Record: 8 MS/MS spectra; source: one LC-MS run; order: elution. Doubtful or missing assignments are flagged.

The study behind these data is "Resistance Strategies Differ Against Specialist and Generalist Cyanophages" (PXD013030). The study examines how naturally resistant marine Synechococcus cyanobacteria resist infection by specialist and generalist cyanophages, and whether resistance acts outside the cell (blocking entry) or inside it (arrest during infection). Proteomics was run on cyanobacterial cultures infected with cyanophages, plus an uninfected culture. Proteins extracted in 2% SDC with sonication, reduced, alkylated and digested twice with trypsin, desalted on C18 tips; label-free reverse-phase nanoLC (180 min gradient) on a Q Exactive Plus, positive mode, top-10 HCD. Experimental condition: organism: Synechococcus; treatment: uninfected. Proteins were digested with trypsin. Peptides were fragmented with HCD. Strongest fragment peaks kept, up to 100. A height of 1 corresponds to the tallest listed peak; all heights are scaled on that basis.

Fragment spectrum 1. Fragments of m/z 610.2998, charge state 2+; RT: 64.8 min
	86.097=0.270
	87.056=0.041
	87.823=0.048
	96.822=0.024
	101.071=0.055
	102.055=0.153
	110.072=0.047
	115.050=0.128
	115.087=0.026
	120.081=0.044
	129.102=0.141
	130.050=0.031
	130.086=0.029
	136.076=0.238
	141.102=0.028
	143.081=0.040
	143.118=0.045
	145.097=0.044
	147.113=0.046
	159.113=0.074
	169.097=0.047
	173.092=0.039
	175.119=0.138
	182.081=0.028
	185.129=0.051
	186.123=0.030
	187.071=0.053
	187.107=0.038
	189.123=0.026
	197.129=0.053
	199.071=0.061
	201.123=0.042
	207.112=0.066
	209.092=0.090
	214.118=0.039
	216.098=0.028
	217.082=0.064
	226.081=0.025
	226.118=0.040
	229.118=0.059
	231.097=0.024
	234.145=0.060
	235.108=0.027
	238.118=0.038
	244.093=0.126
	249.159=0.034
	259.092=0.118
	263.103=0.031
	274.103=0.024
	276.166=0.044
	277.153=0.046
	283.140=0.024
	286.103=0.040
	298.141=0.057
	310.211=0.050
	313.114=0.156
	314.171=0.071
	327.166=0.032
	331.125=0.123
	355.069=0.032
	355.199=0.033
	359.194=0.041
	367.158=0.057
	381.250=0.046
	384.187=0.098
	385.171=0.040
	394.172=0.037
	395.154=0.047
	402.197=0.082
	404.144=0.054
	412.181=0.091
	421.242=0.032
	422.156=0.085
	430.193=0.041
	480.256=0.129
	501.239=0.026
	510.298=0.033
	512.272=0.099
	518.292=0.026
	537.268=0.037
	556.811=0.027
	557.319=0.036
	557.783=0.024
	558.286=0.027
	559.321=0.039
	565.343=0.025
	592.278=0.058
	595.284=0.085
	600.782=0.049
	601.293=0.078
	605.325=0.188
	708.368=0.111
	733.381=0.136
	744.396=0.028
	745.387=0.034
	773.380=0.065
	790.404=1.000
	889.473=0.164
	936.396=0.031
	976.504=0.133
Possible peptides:
1. GGESVGQST[+27.9949]LTR, 75%
2. GGESVGQS[+27.9949]TLTR, 10%
3. anything else, 15%
Positional isomers that this scan does not fully resolve.
Interpreted peaks (top candidate):
y1 +R	175.12
y2 +T	276.17
y4 +T[+27.9949]L	518.29
y5 +S	605.33
y6 +Q	733.38
y7 +G	790.40
y8 +V	889.47
y9 +S	976.50
b2 +GG	115.05
b3 +E	244.09
b4 +S	331.13
b5 +V	430.19
y7-NH3	773.38
b3-H2O	226.08
b4-H2O	313.11
b5-H2O	412.18
a2	87.06
a3	216.10
a5	402.20
prec-H2O^2+	601.29
int SV-CO	159.11
int SV-H2O	169.10
int GE	187.07
int SV	187.11
int ES-H2O	199.07
int ES	217.08
int GES	274.10
L/I immonium	86.10
Q immonium	101.07
E immonium	102.06

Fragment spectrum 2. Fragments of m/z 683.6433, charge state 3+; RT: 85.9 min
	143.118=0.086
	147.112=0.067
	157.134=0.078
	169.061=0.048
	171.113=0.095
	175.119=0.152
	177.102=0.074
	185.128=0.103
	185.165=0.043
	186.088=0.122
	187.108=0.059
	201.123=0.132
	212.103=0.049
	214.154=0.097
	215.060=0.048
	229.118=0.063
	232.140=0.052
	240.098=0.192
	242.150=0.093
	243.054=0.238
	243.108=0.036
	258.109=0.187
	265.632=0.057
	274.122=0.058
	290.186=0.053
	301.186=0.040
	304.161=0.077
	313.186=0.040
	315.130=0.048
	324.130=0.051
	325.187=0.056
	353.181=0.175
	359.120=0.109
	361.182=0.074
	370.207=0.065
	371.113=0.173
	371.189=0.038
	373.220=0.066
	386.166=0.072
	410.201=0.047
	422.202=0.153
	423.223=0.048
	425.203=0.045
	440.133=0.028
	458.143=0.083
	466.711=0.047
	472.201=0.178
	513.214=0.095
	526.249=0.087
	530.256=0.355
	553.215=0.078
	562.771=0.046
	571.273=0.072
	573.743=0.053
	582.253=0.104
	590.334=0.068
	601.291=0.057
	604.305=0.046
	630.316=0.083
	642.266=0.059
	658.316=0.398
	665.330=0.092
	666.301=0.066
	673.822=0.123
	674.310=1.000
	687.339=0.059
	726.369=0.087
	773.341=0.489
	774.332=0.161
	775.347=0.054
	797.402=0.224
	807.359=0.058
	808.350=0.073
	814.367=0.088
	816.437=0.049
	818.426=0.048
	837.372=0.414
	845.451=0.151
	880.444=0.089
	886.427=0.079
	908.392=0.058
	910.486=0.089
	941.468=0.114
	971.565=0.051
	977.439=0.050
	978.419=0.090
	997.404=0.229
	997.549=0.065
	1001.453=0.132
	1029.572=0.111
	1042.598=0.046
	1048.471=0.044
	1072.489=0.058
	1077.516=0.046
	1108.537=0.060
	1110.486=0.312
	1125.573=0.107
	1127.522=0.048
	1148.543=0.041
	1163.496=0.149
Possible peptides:
1. GQAEK[+57.0215]QDYADIDGAPEER, 55%
2. GQAEKQD[+57.0215]YADIDGAPEER, 15%
3. anything else, 30%
Positional isomers that this scan does not fully resolve.
Interpreted peaks (top candidate):
y1 +R	175.12
y2 +E	304.16
y4 +PE	530.26
y4^2+	265.63
y5 +A	601.29
y6 +G	658.32
y7 +D	773.34
y8 +I	886.43
y9 +D	1001.45
y10 +A	1072.49
b2 +GQ	186.09
b4 +AE	386.17
b7 +K[+57.0215]QD	814.37
b8 +Y	977.44
b9 +A	1048.47
b10 +D	1163.50
b10^2+	582.25
b2-NH3	169.06
b3-NH3	240.10
b10-NH3^2+	573.74

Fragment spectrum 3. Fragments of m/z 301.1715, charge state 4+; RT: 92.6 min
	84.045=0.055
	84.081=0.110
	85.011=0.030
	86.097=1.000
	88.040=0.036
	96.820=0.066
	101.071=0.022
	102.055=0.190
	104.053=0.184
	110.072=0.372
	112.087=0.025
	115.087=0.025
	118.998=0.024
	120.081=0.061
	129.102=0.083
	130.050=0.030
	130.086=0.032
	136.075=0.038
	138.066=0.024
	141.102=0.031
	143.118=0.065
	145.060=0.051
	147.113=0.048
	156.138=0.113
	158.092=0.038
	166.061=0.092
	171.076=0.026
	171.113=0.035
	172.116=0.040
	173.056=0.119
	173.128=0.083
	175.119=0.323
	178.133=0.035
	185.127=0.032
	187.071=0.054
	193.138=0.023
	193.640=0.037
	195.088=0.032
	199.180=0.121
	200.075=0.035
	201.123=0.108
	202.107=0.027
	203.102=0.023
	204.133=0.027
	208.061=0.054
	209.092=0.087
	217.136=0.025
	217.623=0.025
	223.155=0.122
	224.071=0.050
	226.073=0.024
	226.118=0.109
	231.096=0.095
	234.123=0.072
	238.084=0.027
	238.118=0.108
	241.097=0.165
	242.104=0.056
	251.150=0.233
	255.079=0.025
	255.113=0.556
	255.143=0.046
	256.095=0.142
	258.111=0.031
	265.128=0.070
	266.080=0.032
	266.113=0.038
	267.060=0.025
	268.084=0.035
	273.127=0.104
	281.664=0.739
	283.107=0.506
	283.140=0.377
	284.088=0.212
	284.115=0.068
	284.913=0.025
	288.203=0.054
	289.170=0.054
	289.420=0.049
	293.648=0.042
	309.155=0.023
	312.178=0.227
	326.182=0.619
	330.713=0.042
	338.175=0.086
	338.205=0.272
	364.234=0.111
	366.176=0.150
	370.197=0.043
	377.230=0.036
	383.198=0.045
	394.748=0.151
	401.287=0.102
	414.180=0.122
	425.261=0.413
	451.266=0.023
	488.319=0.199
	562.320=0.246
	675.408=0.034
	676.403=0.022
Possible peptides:
1. KN[-17.0265]GMLLHIHR, 70%
2. anything else, 30%
Interpreted peaks:
y1 +R	175.12
y2 +H	312.18
y3 +I	425.26
y4 +H	562.32
y4^2+	281.66
y5 +L	675.41
y5^2+	338.21
y6^2+ +L	394.75
b2 +KN[-17.0265]	226.12
b3 +G	283.14
b4 +M	414.18
y1-NH3	158.09
b2-NH3	209.09
b3-H2O	265.13
b3-NH3	266.11
a3	255.14
int LH-CO	223.16
int LH	251.15
int LLH	364.23
K-NH3 immonium	84.08
L/I immonium	86.10
M immonium	104.05
H immonium	110.07
R-NH3 immonium	112.09

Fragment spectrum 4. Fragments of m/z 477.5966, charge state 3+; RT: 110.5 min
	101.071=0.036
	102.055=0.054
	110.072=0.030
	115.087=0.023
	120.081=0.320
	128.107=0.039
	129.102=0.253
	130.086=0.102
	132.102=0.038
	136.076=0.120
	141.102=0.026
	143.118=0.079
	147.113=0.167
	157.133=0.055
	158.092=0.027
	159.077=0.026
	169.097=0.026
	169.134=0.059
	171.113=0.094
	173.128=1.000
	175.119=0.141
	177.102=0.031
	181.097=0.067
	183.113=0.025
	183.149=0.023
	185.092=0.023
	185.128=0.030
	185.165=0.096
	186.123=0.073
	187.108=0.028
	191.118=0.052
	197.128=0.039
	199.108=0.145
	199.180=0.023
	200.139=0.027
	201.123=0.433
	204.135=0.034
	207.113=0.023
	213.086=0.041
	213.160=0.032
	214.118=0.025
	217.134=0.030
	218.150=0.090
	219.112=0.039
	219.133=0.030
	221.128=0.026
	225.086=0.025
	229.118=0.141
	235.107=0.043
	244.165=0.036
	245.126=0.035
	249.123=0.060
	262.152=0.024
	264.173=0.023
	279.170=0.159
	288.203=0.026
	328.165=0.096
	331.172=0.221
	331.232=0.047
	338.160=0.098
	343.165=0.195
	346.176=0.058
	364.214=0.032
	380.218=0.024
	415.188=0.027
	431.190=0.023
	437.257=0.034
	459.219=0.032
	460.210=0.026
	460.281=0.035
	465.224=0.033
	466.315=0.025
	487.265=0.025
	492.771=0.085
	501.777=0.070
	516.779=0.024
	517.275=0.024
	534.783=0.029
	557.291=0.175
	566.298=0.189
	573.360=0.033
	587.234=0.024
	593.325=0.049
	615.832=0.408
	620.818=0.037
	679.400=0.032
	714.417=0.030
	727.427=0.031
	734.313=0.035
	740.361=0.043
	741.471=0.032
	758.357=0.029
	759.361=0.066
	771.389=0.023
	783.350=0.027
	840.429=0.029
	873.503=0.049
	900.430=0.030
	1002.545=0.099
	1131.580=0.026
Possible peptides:
1. SLVEEDK[+57.0215]LELAK, 50%
2. SLVEED[+57.0215]KLELAK, 20%
3. anything else, 30%
Positional isomers that this scan does not fully resolve.
Interpreted peaks (top candidate):
y1 +K	147.11
y2 +A	218.15
y3 +L	331.23
y4 +E	460.28
y5 +L	573.36
y7 +DK[+57.0215]	873.50
y7^2+	437.26
y8 +E	1002.55
y8^2+	501.78
y9 +E	1131.58
y9^2+	566.30
y10^2+ +V	615.83
b2 +SL	201.12
y1-H2O	129.10
y1-NH3	130.09
y2-H2O	200.14
y8-H2O^2+	492.77
y9-H2O^2+	557.29
b2-H2O	183.11
a2	173.13
int LA-CO	157.13
int LA	185.13
int LV-CO	185.17
int LV	213.16
int VE	229.12
E immonium	102.06

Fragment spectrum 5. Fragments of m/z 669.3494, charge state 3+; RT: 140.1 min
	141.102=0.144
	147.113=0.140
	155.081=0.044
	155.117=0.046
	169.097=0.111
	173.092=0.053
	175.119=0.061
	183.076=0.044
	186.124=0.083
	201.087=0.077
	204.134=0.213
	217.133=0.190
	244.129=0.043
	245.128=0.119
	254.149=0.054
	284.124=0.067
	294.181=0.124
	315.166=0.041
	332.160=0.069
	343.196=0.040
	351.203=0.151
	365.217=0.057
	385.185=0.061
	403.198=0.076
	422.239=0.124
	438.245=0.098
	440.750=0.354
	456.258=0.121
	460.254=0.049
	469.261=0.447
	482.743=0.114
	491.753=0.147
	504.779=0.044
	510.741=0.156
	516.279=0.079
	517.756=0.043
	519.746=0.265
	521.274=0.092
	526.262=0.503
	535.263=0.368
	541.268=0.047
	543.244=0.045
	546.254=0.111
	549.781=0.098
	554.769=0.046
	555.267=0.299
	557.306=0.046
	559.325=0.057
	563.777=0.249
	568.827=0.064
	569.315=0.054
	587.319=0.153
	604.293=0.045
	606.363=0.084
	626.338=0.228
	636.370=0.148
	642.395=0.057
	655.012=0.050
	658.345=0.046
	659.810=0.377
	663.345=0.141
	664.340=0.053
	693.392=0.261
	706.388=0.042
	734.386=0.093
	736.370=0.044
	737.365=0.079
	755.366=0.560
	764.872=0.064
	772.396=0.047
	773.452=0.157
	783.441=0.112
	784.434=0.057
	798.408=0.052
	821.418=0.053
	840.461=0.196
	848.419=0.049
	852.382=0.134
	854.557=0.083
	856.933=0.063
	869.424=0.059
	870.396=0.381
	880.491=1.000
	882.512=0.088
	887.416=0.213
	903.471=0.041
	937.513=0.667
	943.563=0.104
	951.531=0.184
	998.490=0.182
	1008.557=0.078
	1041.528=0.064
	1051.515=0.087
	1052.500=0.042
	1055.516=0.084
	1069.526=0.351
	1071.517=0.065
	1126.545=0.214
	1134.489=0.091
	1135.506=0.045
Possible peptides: no reliable match

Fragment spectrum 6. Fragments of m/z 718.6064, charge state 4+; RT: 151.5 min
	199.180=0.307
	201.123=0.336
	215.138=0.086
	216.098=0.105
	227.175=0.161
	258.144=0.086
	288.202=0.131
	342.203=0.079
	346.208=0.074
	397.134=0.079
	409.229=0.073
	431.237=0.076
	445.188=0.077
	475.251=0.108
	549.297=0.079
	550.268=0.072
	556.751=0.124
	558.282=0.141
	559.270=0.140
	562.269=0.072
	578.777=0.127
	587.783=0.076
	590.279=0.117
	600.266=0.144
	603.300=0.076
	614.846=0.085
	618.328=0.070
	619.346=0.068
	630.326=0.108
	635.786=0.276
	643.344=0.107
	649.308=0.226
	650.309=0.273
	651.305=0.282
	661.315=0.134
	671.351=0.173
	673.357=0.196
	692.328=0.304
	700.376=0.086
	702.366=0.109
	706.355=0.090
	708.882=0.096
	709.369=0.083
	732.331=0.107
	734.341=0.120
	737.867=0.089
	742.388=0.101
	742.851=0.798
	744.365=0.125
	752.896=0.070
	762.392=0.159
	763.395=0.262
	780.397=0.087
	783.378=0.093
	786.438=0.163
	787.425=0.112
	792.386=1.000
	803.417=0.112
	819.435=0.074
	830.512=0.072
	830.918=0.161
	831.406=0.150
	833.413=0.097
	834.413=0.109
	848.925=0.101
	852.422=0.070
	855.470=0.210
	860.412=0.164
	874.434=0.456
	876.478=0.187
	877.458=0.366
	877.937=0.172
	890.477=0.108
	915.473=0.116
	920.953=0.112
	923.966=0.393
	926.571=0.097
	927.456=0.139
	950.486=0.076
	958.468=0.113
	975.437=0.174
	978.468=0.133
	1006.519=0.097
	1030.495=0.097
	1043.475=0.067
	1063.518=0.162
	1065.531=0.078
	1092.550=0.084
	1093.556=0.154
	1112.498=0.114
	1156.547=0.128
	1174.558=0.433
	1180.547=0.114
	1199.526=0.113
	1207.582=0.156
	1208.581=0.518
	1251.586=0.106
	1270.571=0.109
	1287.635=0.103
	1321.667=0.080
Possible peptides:
1. TNTKIDIEDSGIVTIASHDGAAADEAQK selected as M+1, 99%
Interpreted peaks:
y3 +AQK	346.21
y4 +E	475.25
y5 +D	590.28
y6 +A	661.32
y9 +GAA	860.41
y10 +D	975.44
y11 +H	1112.50
y11^2+	556.75
y12 +S	1199.53
y12^2+	600.27
y13 +A	1270.57
y13^2+	635.79
y14^2+ +I	692.33
y15^2+ +T	742.85
y16^2+ +V	792.39
y17^2+ +I	848.93
y19^2+ +SG	920.95
y20^2+ +D	978.47
b2 +TN	216.10
b6	673.36
b7 +I	786.44
b8 +E	915.47
b9 +D	1030.50
b10^2+ +S	559.27
b11 +G	1174.56
b11^2+	587.78
b12 +I	1287.64
y2-NH3	258.14
y15-NH3^2+	734.34
y16-H2O^2+	783.38
b10-H2O^2+	550.27
b11-H2O	1156.55
b11-H2O^2+	578.78
int IDI	342.20

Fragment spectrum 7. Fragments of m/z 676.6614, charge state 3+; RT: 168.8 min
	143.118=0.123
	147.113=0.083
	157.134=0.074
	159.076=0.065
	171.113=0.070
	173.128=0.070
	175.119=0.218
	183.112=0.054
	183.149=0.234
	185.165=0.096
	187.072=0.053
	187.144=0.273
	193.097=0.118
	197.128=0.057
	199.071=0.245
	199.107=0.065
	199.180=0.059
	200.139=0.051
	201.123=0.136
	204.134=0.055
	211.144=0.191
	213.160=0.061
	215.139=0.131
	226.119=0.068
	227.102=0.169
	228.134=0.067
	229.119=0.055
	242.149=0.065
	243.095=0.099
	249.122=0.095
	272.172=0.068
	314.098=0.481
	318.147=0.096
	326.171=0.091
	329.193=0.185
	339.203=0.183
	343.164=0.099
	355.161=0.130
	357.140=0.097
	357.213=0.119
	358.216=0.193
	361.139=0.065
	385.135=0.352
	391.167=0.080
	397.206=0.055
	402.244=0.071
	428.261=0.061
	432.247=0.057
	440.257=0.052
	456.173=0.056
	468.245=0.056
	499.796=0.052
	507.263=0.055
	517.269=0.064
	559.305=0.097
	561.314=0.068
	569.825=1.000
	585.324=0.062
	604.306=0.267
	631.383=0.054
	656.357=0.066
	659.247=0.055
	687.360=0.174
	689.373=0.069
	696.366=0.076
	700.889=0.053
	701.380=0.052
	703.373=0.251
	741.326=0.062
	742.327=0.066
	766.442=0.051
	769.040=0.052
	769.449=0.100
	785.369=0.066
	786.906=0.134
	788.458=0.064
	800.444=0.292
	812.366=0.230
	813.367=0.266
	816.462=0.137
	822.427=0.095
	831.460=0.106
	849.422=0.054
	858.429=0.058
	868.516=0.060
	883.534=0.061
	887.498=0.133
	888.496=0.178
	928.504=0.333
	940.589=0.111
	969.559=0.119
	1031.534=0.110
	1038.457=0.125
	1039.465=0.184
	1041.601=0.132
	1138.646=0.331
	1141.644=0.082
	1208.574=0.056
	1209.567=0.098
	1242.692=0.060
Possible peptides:
1. TN[-17.0265]DAAGDGTTTATVLAHAMVK, 75%
2. anything else, 25%
Interpreted peaks:
y1 +K	147.11
y5	585.32
y6 +A	656.36
y7 +L	769.45
y8 +V	868.52
y9 +T	969.56
y11 +TA	1141.64
y12 +T	1242.69
y14^2+ +GT	700.89
y16^2+ +GD	786.91
y17^2+ +A	822.43
b2 +TN[-17.0265]	199.07
b3 +D	314.10
b4 +A	385.14
b5 +A	456.17
y18-NH3^2+	849.42
a4	357.14

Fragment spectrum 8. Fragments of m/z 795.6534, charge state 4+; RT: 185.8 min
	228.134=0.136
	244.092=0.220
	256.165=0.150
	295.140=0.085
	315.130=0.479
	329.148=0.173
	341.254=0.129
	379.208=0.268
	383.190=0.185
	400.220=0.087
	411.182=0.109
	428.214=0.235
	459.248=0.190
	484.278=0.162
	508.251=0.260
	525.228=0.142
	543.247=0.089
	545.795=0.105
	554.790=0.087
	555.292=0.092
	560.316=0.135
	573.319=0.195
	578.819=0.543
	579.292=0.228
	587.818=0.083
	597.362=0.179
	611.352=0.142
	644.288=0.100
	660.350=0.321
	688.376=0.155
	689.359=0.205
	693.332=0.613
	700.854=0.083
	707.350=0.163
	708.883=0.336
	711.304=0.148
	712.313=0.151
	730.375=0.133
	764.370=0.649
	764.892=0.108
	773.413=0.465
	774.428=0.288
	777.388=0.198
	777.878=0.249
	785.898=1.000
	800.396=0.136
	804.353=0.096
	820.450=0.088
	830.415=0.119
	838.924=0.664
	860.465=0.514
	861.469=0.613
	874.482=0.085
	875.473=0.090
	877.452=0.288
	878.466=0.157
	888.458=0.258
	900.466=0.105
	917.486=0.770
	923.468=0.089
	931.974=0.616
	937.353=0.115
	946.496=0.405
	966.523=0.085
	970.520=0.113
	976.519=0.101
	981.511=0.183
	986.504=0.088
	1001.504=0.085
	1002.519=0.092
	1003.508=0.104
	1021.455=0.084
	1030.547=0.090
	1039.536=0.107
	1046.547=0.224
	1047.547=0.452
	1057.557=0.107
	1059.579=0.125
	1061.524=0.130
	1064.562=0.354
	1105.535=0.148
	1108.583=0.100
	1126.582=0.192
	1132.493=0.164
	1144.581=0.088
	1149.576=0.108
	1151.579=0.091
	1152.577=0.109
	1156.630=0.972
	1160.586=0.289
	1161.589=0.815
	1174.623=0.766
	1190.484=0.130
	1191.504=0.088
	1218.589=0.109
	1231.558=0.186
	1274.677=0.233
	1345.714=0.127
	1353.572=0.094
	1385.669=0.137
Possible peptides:
1. VVGIDLGTTNSC[+57.0215]VSVMEGGKPTVIANAEGFR selected as M+1, 99%
Interpreted peaks:
y3 +GFR	379.21
y4 +E	508.25
y5 +A	579.29
y6 +N	693.33
y7 +A	764.37
y8 +I	877.45
y9 +V	976.52
y11 +PT	1174.62
y11^2+	587.82
y14^2+ +GGK	708.88
y15^2+ +E	773.41
y16^2+ +M	838.92
y17^2+ +V	888.46
y18^2+ +S	931.97
y19^2+ +V	981.51
y20^2+ +C[+57.0215]	1061.52
b3 +VVG	256.17
b5 +ID	484.28
b6 +L	597.36
b10	970.52
b11 +S	1057.56
b23^2+	1151.58
y15-NH3^2+	764.89
y16-NH3^2+	830.42
y18-NH3^2+	923.47
b11-H2O	1039.54
b14-H2O	1385.67
int EGG	244.09
int NAE	315.13